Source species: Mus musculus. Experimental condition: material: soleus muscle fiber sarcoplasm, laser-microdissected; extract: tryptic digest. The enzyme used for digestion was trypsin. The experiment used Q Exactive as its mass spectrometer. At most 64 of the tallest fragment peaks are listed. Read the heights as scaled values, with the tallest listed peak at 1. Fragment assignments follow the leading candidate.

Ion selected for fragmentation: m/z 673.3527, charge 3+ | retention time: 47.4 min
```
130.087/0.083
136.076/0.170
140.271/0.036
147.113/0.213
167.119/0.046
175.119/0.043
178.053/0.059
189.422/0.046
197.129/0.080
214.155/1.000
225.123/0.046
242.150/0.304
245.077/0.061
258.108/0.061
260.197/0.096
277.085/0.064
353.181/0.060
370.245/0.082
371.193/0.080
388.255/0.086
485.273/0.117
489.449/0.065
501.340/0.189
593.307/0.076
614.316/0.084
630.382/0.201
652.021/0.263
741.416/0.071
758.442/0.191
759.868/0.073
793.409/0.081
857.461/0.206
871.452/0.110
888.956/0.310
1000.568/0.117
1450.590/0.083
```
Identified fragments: 147.113 y1; 260.197 y2; 388.255 y3; 501.340 y4; 630.382 y5; 758.442 y6; 1000.568 y8; 888.956 y14(2+); 242.150 b2; 370.245 b3; 485.273 b4; 614.316 b5; 871.452 b7; 130.087 y1-NH3; 741.416 y6-NH3; 214.155 a2; 652.021 precursor-CH4SO(3+); 245.077 int. DE; 258.108 int. QE; 277.085 int. M(ox)E; 353.181 int. ELQ-H2O; 371.193 int. ELQ
Peptide call: (cam)-ALKDEEKM(ox)ELQEIQLK
ID confidence: 0.70